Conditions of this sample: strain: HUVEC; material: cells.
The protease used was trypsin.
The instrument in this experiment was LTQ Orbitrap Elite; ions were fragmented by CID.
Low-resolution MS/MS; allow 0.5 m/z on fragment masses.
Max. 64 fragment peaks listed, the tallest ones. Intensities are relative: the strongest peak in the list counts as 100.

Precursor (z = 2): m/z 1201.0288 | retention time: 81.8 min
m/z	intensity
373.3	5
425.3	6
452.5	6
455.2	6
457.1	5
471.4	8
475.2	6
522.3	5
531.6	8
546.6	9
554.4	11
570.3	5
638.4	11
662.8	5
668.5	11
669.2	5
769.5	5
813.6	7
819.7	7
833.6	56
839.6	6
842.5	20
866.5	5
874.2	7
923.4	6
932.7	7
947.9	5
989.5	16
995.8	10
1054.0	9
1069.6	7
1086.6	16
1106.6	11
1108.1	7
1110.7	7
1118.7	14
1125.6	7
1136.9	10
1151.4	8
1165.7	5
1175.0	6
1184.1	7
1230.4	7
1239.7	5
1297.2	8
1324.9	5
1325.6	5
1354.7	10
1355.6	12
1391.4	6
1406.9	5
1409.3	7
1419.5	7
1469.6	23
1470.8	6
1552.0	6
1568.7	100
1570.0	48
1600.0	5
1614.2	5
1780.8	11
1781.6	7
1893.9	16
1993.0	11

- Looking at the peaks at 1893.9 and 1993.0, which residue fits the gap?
  Between the peaks lies a gap of 99.1, matching valine (V), for which the residue mass is 99.1.

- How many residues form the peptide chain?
  The peptide is 21 residues long.

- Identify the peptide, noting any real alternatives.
  APKPEDIDEEDDDVPDLVENF - 0.99

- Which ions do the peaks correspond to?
  b6 638.4 | y7 or b15^2 833.6 | b8 866.5 | y8 932.7 | b10-18 1106.6 | y19-18^2 1108.1 | b20^2 1118.7 | y20^2 1165.7 | b11 1239.7 | b12 1354.7 | b13 1469.6 | b13 M+1 1470.8 | b14 1568.7 | b16 1780.8 | b16 M+1 1781.6 | b17 1893.9 | b18 1993.0

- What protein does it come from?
  Transcription factor BTF3 homolog 4 (BTF3L4, Q96K17), residues 129 to 149.

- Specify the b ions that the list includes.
  b6, b8, b11, b12, b13, b14, b16, b17, b18 and b20.

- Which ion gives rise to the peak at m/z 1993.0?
  It is b18 at m/z 1993.0: the first 18 residues (APKPEDIDEEDDDVPDLV), charge 1+.